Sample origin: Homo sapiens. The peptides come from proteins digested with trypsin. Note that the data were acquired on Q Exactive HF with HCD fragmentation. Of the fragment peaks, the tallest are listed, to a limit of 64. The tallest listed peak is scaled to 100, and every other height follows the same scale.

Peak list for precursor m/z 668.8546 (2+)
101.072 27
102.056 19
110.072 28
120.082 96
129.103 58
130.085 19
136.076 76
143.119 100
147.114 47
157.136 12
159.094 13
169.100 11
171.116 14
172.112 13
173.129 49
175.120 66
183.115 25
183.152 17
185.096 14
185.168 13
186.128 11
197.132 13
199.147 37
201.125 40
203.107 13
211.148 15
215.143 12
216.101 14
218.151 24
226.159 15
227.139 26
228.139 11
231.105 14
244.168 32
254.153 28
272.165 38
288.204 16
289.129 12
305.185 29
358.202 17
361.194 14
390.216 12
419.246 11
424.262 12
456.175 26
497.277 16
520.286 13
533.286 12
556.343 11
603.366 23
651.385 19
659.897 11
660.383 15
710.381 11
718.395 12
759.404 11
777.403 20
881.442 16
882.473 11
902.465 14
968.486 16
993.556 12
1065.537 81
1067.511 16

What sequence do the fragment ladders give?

In neutral form, the 2+ precursor at m/z 668.8546 has a mass of 1335.695 Da.

y ions, from the C-terminus, starting at water plus a proton (19.018):
y1 175.120: +156.102 = R
y3 419.246: +244.126 = a gap that may be F + P, or L/I + M (this step gives no order)
y5 603.366: +184.120 = a gap that may be A + L/I (this step gives no order)
y6 718.395: +115.029 = D
y7 881.442: +163.047 = Y
y8 968.486: +87.044 = S
y9 1065.537: +97.051 = P
Taking the last y ion from MH+ leaves 271.16 = residues not identified by this step

Stepping through the b ions from the N-terminus, beginning from a proton (1.007):
b1 171.116: +170.109 = L/I with the terminal +57.02
b2 272.165: +101.049 = T

The steps fix (cam)-LTPSYD<gap 184.120><gap 244.126>R, where a mass stands for residues that they leave open. Mass does not tell L from I, so L stands for either.

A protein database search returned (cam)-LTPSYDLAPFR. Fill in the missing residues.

LA weighs 184.121, for the gap of 184.120.
PF weighs 244.121, for the gap of 244.126.
Its calculated mass is 1335.682 Da, and the precursor gives 1335.695.

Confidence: good, 85%
Ion assignments:
y1	175.120
y3	419.246
y5	603.366
y6	718.395
y7	881.442
y8	968.486
y9	1065.537
y9++	533.286
b1	171.116
b2	272.165
b2-H2O	254.153
a1	143.119
a2	244.168
F immonium	120.082
Y immonium	136.076